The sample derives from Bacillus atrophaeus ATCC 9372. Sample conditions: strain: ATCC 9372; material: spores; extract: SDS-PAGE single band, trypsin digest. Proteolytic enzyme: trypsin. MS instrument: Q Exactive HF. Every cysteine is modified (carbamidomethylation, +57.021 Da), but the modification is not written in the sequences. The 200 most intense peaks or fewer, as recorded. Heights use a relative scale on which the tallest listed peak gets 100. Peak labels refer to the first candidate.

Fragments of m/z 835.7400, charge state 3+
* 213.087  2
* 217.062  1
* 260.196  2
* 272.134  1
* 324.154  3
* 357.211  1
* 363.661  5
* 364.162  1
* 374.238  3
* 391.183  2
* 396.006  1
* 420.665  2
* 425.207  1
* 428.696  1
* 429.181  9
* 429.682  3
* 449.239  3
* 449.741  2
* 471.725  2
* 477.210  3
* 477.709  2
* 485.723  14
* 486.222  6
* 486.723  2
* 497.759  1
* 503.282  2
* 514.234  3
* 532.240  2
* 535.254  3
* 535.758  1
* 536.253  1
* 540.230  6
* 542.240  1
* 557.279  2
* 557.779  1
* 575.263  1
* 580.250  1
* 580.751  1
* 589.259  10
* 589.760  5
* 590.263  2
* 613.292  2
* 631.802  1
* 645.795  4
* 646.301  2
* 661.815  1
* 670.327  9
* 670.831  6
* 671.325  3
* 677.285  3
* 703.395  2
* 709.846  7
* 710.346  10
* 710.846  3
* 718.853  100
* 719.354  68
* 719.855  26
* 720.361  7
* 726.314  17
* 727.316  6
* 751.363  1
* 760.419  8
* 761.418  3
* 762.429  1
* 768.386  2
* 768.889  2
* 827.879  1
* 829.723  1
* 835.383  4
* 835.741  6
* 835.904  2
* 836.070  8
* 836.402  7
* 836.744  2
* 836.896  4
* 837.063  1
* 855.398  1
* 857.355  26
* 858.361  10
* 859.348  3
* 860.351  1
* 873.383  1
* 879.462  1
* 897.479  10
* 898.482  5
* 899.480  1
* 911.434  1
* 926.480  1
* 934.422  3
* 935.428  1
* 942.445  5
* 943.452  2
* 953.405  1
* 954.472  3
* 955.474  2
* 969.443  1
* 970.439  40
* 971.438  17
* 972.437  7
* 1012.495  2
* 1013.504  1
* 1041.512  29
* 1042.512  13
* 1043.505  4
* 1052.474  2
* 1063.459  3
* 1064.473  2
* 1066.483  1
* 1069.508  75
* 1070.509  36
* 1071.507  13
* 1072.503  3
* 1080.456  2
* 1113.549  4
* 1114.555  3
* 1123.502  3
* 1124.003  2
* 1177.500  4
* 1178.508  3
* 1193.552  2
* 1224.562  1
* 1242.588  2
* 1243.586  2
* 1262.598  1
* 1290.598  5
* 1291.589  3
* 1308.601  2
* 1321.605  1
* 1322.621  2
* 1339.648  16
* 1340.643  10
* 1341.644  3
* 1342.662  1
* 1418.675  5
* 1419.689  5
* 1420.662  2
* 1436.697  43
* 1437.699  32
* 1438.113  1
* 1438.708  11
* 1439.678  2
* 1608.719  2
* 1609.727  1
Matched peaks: 213.087: PD internal | 260.196: y2 | 272.134: b2 | 324.154: PPE internal | 357.211: y3-NH3 | 363.661: b6++ | 364.162: b6++ isotope | 374.238: y3 | 420.665: b7-NH3++ | 429.181: b7++ | 429.682: b7++ isotope | 449.239: y8++ | 449.741: y8++ isotope | 477.210: b8-NH3++ | 477.709: b8-NH3++ isotope | 485.723: b8++ | 486.222: b8++ isotope | 486.723: b8++ 2nd isotope | 503.282: y4 | 514.234: b4 | 535.254: b9++ | 535.758: b9++ isotope | 540.230: PPETD internal | 557.279: y10++ | 557.779: y10++ isotope | 575.263: b10-NH3++ | 613.292: y11-NH3++ | 661.815: y12-NH3++ | 670.327: y12++ | 670.831: y12++ isotope | 677.285: PPETDH internal | 703.395: y6 | 709.846: y13-H2O++ | 710.346: y13-NH3++ | 710.846: y13-NH3++ isotope | 718.853: y13++ | 719.354: y13++ isotope | 719.855: y13++ 2nd isotope | 720.361: y13++ 3rd isotope | 726.314: b6 | 727.316: b6 isotope | 760.419: y7 | 761.418: y7 isotope | 768.386: y14++ | 768.889: y14++ isotope | 829.723: precursor-H2O+++ | 835.741: precursor+++ | 836.070: precursor+++ isotope | 836.402: precursor+++ 2nd isotope | 857.355: b7 | 858.361: b7 isotope | 879.462: y8-H2O | 897.479: y8 | 898.482: y8 isotope | 899.480: y8 2nd isotope | 942.445: a8 | 943.452: a8 isotope | 953.405: b8-NH3 | 970.439: b8 | 971.438: b8 isotope | 972.437: b8 2nd isotope | 1012.495: y9 | 1013.504: y9 isotope | 1041.512: a9 | 1042.512: a9 isotope | 1052.474: b9-NH3 | 1066.483: b19++ | 1069.508: b9 | 1070.509: b9 isotope | 1071.507: b9 2nd isotope | 1072.503: b9 3rd isotope | 1113.549: y10 | 1114.555: y10 isotope | 1123.502: b20++ | 1124.003: b20++ isotope | 1242.588: y11 | 1243.586: y11 isotope | 1322.621: y12-NH3 | 1339.648: y12 | 1340.643: y12 isotope | 1341.644: y12 2nd isotope | 1418.675: y13-H2O | 1419.689: y13-NH3 | 1436.697: y13 | 1437.699: y13 isotope | 1438.708: y13 2nd isotope | 1608.719: b14 | 1609.727: b14 isotope
Candidates: {"DRQNPDMLVPPETDHGTVENLK": "almost certain, 99%"}
Elemental formula: C105H169N31O38S; Theoretical neutral mass: 2504.1966 Da; Error: +0.6 ppm; Intensity explained: 88%; Bonds covered: 16 of 21; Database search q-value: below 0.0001; Residues whose order the peaks leave open: D1-R2, Q3-N4, P5-D6, T17-V18, L21-K22